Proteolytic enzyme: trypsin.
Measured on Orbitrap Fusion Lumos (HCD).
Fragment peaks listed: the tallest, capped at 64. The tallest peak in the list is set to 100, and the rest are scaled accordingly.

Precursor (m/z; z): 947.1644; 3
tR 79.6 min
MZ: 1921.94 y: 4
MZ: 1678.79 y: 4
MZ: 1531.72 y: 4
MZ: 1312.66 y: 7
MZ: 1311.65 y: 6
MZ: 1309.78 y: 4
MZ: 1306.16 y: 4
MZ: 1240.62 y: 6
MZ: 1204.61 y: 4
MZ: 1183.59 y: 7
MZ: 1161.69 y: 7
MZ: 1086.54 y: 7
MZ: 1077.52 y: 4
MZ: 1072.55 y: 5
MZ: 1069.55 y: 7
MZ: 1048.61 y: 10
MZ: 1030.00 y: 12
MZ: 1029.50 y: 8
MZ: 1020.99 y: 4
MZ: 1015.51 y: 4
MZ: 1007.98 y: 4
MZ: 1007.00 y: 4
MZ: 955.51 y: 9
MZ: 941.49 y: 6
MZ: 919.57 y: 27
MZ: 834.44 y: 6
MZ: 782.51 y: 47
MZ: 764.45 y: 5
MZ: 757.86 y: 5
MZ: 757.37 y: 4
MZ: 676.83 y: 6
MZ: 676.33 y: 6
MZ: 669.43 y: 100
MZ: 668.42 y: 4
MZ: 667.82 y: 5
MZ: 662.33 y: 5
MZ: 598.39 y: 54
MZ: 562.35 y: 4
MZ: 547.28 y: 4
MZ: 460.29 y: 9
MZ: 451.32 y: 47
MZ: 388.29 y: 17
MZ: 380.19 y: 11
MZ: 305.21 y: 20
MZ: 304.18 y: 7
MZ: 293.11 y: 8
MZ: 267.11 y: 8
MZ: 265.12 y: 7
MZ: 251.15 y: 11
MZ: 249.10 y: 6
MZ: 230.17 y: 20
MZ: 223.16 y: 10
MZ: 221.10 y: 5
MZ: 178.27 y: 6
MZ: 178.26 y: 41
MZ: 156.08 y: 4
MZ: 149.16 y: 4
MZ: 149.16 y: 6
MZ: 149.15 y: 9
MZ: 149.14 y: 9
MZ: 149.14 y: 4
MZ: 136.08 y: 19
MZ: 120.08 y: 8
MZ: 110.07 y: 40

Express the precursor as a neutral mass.
The expression (m/z − 1.00728) × 3 evaluates to 2838.471 Da.

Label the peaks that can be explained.
* 451.32 = y1
* 598.39 = y2
* 669.43 = y3
* 782.51 = y4
* 919.57 = y5
* 460.29 = y5(2+)
* 1048.61 = y6
* 1161.69 = y7
* 293.11 = b2
* 955.51 = b5
* 1069.55 = b6
* 1183.59 = b7
* 1240.62 = b8
* 1311.65 = b9
* 1531.72 = b11
* 1678.79 = b12
* 1029.50 = b15(2+)
* 676.33 = b10-17(2+)
* 757.37 = b11-18(2+)
* 757.86 = b11-17(2+)
* 1020.99 = b15-17(2+)
* 1077.52 = b16-17(2+)
* 265.12 = a2
* 941.49 = precursor-17(3+)
* 223.16 = int(HL-28)
* 249.10 = int(EH-18)
* 251.15 = int(HL)
* 267.11 = int(EH)
* 380.19 = int(LEH)
* 562.35 = int(EK(tmtpro))
* 110.07 = imm(H)
* 120.08 = imm(F)
* 136.08 = imm(Y)
* 305.21 = cleaved tag
* 1030.00 = b15(2+) M+1
* 1312.66 = b9 M+1

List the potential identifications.
#1 YETEK(tmtpro)NNGAGYFLEHLAFK(tmtpro) (confidence 90%)